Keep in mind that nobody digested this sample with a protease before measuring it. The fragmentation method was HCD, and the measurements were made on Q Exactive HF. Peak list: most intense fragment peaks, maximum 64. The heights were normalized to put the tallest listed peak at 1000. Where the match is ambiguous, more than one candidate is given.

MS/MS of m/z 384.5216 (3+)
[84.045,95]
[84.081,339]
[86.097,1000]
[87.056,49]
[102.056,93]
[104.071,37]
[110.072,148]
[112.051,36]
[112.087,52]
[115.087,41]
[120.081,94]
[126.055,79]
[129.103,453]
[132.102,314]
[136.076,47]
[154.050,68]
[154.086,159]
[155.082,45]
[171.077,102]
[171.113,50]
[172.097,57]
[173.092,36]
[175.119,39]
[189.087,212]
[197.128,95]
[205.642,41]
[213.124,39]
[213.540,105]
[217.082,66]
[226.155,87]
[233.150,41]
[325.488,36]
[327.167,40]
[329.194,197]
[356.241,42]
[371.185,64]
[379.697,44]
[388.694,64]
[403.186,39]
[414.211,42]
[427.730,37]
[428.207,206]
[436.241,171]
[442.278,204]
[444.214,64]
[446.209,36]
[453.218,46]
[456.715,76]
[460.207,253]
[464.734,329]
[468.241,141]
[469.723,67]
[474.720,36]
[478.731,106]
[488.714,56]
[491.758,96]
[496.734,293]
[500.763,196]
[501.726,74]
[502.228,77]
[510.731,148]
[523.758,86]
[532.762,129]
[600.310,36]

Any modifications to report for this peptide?
Yes. To be listed: oxidation on M5.

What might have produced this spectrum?
#1 SEREM[Oxidation]RNTL - 99%

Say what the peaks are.
84.045 immonium E-H2O, 86.097 immonium L/I, 87.056 immonium N, 102.056 immonium E, 112.087 immonium R-NH3, 132.102 y1, 189.087 a2, 217.082 b2, 233.150 y2, 403.186 b6(2+), 436.241 y7-CH4SO(2+), 460.207 b7(2+), 468.241 y7(2+), 500.763 y8-CH4SO(2+), 501.726 b8-H2O(2+), 502.228 b4, 510.731 b8(2+), 523.758 y8-H2O(2+), 532.762 y8(2+)

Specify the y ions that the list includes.
y1, y2, y7 and y8.

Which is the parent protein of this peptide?
Structural maintenance of chromosomes protein 4 (SMC4, Q9NTJ3), residues 810 to 818.